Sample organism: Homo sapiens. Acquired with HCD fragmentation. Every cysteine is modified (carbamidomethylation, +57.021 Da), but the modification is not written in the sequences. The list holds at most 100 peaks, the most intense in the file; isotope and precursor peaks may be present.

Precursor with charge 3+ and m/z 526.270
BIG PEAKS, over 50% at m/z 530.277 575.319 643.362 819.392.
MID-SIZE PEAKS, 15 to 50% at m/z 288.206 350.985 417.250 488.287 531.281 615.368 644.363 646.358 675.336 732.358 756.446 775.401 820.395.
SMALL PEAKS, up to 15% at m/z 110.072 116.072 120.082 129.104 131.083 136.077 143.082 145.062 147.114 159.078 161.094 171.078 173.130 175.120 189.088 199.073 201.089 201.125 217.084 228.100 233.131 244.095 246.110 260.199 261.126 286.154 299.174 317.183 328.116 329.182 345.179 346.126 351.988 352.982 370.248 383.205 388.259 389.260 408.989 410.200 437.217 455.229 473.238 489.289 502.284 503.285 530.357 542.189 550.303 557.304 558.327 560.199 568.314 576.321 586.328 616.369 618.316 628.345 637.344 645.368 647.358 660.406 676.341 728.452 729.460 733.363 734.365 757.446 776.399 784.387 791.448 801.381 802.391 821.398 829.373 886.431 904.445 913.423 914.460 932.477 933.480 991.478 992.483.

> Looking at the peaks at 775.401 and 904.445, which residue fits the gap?
Taking the difference yields 129.044, in agreement with glutamate (E), residue mass 129.043.

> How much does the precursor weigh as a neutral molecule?
1575.788 Da, found by subtracting 1.00728 from the m/z and multiplying the difference by 3.

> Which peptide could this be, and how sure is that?
STGVAGLSEEASAELR (prob. 99%)

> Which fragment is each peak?
161.094 → a2
171.078 → b2-H2O
175.120 → y1
189.088 → b2
228.100 → b3-H2O
246.110 → b3
288.206 → y2
317.183 → a4
328.116 → int. SEE-H2O
329.182 → int. TGVA
345.179 → b4
346.126 → int. SEE
417.250 → y3
455.229 → b6-H2O
473.238 → b6
488.287 → y4
489.289 → y4 M+1
557.304 → y5-H2O
558.327 → a7
568.314 → b7-H2O
575.319 → y5
576.321 → y5 M+1
586.328 → b7
628.345 → y6-H2O
646.358 → y6
647.358 → y6 M+1
775.401 → y7
776.399 → y7 M+1
784.387 → b9-H2O
886.431 → y8-H2O
904.445 → y8
991.478 → y9
992.483 → y9 M+1

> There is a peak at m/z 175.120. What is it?
m/z 175.120 is y1: the last residue (R), charge 1+.

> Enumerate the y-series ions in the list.
y1, y2, y3, y4, y5, y6, y7, y8 and y9.

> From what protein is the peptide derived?
Sarcoplasmic reticulum histidine-rich calcium-binding protein (HRC, P23327), residues 43 to 58.